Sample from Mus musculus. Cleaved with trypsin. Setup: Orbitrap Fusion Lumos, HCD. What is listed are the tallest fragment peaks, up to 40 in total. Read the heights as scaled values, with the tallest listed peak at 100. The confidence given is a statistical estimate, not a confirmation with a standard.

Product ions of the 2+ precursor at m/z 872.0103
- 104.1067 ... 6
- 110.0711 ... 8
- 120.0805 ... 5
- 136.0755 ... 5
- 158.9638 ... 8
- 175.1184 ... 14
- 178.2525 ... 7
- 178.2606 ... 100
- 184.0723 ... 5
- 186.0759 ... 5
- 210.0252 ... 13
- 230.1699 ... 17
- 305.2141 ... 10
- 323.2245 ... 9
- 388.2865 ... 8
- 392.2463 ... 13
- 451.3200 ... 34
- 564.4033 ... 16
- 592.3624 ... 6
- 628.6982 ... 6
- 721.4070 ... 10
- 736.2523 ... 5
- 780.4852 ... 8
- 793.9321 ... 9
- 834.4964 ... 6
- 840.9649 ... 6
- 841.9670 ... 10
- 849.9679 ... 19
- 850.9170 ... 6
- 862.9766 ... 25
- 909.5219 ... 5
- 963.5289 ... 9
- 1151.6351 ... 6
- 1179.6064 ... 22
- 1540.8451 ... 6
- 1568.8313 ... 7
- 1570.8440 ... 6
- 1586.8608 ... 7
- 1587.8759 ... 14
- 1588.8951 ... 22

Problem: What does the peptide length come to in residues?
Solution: Its length is 10 residues.

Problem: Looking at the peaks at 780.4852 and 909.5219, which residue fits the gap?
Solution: The peaks are 129.0367 apart, matching glutamate (E) with residue mass 129.0426.

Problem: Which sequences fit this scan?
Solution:
- (+304.21)-SLSELETDIK(+304.21), 99%

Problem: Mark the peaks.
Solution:
y1	451.3200
y2	564.4033
y4	780.4852
y5	909.5219
b1	392.2463
b3	592.3624
b4	721.4070
b5	834.4964
b6	963.5289
b8	1179.6064
cleaved tag	305.2141

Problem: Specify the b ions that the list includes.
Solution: b1, b3, b4, b5, b6 and b8.

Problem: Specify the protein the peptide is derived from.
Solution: Magnesium transporter MRS2 homolog, mitochondrial (Mrs2, Q5NCE8), residues 231 to 240.

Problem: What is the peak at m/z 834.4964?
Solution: m/z: 834.4964 | Ion: b5 | Description: the first 5 residues (SLSEL), charge 1+